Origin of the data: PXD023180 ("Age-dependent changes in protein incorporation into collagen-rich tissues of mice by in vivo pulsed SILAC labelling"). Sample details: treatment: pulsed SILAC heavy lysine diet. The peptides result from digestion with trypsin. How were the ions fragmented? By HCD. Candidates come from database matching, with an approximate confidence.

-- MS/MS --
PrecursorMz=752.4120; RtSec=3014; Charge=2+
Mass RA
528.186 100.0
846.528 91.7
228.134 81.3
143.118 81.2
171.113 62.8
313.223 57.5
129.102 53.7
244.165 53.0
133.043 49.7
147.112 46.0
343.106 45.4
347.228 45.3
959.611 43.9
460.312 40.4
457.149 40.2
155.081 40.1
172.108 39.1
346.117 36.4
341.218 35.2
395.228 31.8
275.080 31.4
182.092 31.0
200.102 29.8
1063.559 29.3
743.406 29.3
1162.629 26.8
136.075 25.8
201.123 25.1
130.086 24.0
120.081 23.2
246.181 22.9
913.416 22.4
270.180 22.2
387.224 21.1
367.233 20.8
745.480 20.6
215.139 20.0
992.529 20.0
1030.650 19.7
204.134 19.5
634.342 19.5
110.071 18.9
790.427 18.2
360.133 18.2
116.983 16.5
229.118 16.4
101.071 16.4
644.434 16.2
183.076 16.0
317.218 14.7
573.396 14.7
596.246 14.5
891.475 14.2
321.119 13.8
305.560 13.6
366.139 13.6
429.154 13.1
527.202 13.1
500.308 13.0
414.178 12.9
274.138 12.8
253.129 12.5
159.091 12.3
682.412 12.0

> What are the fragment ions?
a1 at 101.07; y1-H2O at 129.10; y1-NH3 at 130.09; immonium C(cam) at 133.04; y1 at 147.11; a2 at 172.11; b2-H2O at 182.09; b2-NH3 at 183.08; b2 at 200.10; internal TV at 201.12; internal IT at 215.14; y2 at 246.18; internal TTA at 274.14; internal C[Carbamidomethyl]N at 275.08; b3-NH3 at 343.11; internal AC[Carbamidomethyl]N at 346.12; y3 at 347.23; b3 at 360.13; internal AITT at 387.22; b4-NH3 at 457.15; y4 at 460.31; b5-H2O at 527.20; b5-NH3 at 528.19; y5 at 573.40; y6 at 644.43; precursor-H2O²⁺ at 743.41; y7 at 745.48; y8 at 846.53; b9-H2O at 913.42; y9 at 959.61; y10 at 1030.65

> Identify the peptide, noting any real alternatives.
QAC[Carbamidomethyl]NAITTAILTVK (firm, 99%)

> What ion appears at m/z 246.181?
For m/z 246.181, the assignment is y2: the last 2 residues (VK), charge 1+.

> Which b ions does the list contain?
b2 and b3.